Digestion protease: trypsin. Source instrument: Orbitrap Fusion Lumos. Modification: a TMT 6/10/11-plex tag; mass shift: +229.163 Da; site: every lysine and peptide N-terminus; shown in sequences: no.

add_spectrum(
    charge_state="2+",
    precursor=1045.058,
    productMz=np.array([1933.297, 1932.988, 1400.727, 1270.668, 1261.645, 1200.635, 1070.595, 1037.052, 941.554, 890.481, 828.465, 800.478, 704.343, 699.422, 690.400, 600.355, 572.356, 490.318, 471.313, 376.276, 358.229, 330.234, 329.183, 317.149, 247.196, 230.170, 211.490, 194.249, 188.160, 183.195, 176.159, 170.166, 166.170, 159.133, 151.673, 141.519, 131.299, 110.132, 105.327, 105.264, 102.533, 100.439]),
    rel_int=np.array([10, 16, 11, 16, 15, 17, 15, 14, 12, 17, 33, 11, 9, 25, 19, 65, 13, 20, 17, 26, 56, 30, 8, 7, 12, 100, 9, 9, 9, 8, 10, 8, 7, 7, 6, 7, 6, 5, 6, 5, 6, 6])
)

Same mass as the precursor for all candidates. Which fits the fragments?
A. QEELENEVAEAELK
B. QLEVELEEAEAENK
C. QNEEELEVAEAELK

Choice B (QLEVELEEAEAENK).

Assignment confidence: very high, 99%
Fragment assignments: 230.170 [tag ion], 330.234 [a1], 358.229 [b1], 376.276 [y1], 471.313 [b2], 490.318 [y2], 572.356 [a3], 600.355 [b3], 690.400 [y4], 699.422 [b4], 828.465 [b5], 890.481 [y6], 941.554 [b6], 1070.595 [b7], 1261.645 [y9], 1270.668 [b9]